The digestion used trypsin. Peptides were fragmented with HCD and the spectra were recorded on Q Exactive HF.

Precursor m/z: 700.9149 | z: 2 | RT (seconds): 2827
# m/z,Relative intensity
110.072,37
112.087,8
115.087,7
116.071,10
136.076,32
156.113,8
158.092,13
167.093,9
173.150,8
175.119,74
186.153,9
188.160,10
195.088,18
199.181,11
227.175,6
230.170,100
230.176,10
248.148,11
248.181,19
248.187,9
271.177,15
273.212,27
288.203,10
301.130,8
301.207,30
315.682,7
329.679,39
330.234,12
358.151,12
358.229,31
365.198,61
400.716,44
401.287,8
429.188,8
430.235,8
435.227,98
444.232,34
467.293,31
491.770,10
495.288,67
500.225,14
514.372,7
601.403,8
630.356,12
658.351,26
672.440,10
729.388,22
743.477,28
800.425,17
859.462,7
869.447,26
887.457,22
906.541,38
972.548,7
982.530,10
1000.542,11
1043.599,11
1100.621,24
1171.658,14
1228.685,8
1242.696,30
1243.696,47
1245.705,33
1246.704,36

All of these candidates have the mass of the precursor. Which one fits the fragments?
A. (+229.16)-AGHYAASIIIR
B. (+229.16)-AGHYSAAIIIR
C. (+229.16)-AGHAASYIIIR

Selected: A, (+229.16)-AGHYAASIIIR. Ion types: b and y; matched: 21 for A, 15 for B and 13 for C.

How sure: very high
Peak labels: {"110.072": "immonium H", "112.087": "immonium R-NH3", "136.076": "immonium Y", "158.092": "y1-NH3", "167.093": "internal GH-CO", "175.119": "y1", "195.088": "internal GH", "199.181": "internal II-CO", "227.175": "internal II", "230.170": "cleaved tag", "271.177": "y2-NH3", "273.212": "a1", "288.203": "y2", "301.130": "internal HY", "301.207": "b1", "330.234": "a2", "358.151": "internal GHY", "358.229": "b2", "365.198": "b5²⁺", "400.716": "b6²⁺", "401.287": "y3", "429.188": "internal GHYA", "435.227": "b7-H2O²⁺", "444.232": "b7²⁺", "467.293": "a3", "491.770": "b8-H2O²⁺", "495.288": "b3", "514.372": "y4", "601.403": "y5", "630.356": "a4", "658.351": "b4", "672.440": "y6", "729.388": "b5", "743.477": "y7", "800.425": "b6", "859.462": "a7", "869.447": "b7-H2O", "887.457": "b7", "906.541": "y8", "972.548": "a8", "982.530": "b8-H2O", "1000.542": "b8", "1043.599": "y9", "1100.621": "y10"}